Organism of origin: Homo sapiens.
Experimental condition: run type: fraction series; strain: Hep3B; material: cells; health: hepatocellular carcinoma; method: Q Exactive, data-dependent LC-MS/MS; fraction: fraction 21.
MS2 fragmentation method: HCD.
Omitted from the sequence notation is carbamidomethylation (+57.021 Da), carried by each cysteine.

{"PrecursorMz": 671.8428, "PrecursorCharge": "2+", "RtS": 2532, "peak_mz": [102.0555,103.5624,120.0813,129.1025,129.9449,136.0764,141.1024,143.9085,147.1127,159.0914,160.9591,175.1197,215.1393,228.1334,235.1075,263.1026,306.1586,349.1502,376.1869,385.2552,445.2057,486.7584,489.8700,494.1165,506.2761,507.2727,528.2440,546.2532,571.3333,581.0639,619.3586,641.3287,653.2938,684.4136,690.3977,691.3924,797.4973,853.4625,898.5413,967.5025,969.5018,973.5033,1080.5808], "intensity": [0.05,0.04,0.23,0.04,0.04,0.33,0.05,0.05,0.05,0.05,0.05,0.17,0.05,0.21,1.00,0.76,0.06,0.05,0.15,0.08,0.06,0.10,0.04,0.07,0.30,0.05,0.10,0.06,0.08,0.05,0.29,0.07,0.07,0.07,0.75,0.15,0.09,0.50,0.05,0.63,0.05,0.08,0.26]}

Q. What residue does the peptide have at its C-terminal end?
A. R, arginine.

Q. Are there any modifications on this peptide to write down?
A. Nope.

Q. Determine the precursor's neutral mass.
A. Neutral mass = 2 × (m/z − 1.00728) = 1341.671 Da.

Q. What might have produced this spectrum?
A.
1. DFLNYALSLMR (99%)

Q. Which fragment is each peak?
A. 235.11 -> a2, 263.10 -> b2, 690.40 -> y6, 967.50 -> y8, 853.46 -> y7, 136.08 -> Imm-Y, 506.28 -> y4, 619.36 -> y5, 1080.58 -> y9, 120.08 -> Imm-F, 228.13 -> internal LN, 175.12 -> y1, 376.19 -> b3, 653.29 -> b5, 306.16 -> y2, 349.15 -> internal NYA

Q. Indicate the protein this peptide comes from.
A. E3 ubiquitin-protein ligase UBR5 (UBR5, O95071), residues 1916 to 1926.

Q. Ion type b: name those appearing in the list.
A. b2, b3 and b5.

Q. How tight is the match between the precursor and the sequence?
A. Calculation gives m/z 671.8448, hence an error of -3.0 ppm.

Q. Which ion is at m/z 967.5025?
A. What appears at m/z 967.5025 is y8, namely the last 8 residues (NYALSLMR), charge 1+.